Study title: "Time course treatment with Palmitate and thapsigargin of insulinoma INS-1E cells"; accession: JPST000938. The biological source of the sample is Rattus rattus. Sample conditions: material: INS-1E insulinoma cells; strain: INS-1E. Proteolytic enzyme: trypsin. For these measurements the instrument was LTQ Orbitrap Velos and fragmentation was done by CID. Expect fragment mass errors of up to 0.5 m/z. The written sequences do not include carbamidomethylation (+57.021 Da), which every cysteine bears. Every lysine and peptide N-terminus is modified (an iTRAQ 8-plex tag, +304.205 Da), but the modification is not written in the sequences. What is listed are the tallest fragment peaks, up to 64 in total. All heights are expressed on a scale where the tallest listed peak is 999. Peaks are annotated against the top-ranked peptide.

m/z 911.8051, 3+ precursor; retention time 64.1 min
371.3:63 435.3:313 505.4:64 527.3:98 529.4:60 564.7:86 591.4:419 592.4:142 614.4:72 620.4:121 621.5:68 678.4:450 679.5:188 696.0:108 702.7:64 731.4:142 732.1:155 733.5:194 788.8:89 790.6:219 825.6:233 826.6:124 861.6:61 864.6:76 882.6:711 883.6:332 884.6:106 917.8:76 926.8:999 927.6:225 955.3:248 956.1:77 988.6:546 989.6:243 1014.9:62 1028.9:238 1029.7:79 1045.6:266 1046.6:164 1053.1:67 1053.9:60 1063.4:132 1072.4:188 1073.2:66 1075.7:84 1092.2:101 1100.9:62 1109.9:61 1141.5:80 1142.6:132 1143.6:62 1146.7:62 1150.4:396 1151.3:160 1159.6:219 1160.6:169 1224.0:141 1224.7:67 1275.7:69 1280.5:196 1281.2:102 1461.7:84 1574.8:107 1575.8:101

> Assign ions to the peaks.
{"y3": 435.3, "b2": 505.4, "y5": 591.4, "b3": 620.4, "y6": 678.4, "y6 isotope": 679.5, "b11^2+": 696.0, "b12^2+": 731.4, "b4": 733.5, "b5": 790.6, "y7": 825.6, "y7 isotope": 826.6, "a6": 861.6, "y8": 882.6, "y8 isotope": 883.6, "b15-H2O^2+": 917.8, "b15^2+": 926.8, "b16^2+": 955.3, "b7": 988.6, "b7 isotope": 989.6, "b17^2+": 1028.9, "y9": 1045.6, "y9 isotope": 1046.6, "b18-H2O^2+": 1063.4, "b18^2+": 1072.4, "b8": 1075.7, "b19^2+": 1100.9, "y10-NH3": 1142.6, "y10-NH3 isotope": 1143.6, "b9": 1146.7, "b20^2+": 1150.4, "y10": 1159.6, "y10 isotope": 1160.6, "b21^2+": 1224.0, "b10": 1275.7, "b22^2+": 1280.5, "b13": 1574.8, "b13 isotope": 1575.8}

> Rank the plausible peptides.
TVDIGVVSAEDALNYGFSGVM(ox)LR [secure]